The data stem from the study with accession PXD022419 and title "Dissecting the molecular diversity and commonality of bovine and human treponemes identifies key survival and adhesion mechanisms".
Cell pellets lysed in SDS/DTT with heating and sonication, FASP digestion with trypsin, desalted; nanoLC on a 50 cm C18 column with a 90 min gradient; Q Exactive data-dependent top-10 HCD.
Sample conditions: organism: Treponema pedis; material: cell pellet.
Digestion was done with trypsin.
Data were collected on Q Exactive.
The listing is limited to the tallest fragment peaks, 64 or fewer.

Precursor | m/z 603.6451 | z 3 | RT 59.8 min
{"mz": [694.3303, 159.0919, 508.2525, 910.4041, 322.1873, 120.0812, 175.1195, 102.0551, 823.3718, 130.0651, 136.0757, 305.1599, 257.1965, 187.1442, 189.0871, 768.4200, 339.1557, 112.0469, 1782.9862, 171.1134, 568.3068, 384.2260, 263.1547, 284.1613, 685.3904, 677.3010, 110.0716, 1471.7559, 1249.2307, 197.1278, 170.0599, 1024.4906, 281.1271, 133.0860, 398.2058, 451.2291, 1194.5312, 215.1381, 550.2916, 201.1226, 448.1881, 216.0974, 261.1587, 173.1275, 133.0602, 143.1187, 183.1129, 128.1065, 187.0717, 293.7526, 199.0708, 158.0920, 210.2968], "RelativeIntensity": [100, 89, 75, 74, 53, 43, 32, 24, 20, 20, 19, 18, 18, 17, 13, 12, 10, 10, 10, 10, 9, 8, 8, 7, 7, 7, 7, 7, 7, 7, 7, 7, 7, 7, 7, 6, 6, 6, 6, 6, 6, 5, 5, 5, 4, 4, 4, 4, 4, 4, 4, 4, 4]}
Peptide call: IGVNTTVTLSEWGEFR 99%
PTMs: none | Elemental formula: C81H125N21O26 | Calculated mass: 1807.9105 Da | Bond coverage: 10 of 15 | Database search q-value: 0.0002 | Measured neutral mass: 1807.913 Da
Matched peaks: 175.1195 = y1, 322.1873 = y2, 451.2291 = y3, 508.2525 = y4, 694.3303 = y5, 823.3718 = y6, 910.4041 = y7, 171.1134 = b2, 384.2260 = b4, 685.3904 = b7, 158.0920 = y1-NH3, 305.1599 = y2-NH3, 677.3010 = y5-NH3, 339.1557 = y5-NH3 2+, 568.3068 = b6-H2O, 768.4200 = b8-H2O, 143.1187 = a2, 173.1275 = int. TV-CO, 183.1129 = int. TV-H2O, 187.0717 = int. GE, 187.1442 = int. TL-CO, 197.1278 = int. TL-H2O, 201.1226 = int. TV, 215.1381 = int. TL, 216.0974 = int. NT, 102.0551 = immonium E, 120.0812 = immonium F, 159.0919 = immonium W